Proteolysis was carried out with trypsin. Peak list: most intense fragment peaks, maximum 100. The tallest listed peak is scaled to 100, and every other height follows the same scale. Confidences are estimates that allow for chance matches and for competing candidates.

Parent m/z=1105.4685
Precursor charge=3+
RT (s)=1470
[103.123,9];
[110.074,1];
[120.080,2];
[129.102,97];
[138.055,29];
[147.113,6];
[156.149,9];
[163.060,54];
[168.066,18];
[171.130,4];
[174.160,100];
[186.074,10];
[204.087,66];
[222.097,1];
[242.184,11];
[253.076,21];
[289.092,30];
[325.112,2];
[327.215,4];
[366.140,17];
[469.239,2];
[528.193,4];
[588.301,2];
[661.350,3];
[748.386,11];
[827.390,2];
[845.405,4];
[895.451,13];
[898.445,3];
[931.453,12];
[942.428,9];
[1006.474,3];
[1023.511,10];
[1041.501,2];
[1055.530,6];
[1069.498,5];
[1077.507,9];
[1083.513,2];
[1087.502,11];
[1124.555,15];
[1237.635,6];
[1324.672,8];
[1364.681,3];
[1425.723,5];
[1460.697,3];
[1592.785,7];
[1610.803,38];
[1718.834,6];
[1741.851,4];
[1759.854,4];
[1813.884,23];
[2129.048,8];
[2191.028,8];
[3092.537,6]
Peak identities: 120.080 -> immonium F, 129.102 -> y1-H2O, 138.055 -> oxonium HexNAc fragment, 147.113 -> y1, 168.066 -> oxonium HexNAc-2H2O, 186.074 -> oxonium HexNAc-H2O, 204.087 -> oxonium HexNAc, 366.140 -> oxonium HexHexNAc, 469.239 -> b5-H2O, 528.193 -> oxonium Hex2HexNAc, 588.301 -> b6, 661.350 -> y6, 748.386 -> y7, 845.405 -> b8-H2O, 895.451 -> y8, 1006.474 -> y9-NH3, 1023.511 -> y9, 1124.555 -> y10, 1237.635 -> y11, 1324.672 -> y12, 1425.723 -> y13, 1610.803 -> Y0, 1813.884 -> Y1
Candidate: N[Glycan:HexNAc2Hex8]ATSLTQFSADSLQK at M+1, 90%
Modifications: an N-glycan of composition HexNAc2Hex8 on N1
Calculated monoisotopic mass: 3312.3761 Da
Precursor neutral mass: 3313.384 Da (M+1 peak)
Stretches of unproven order: N1-A2, A10-Q14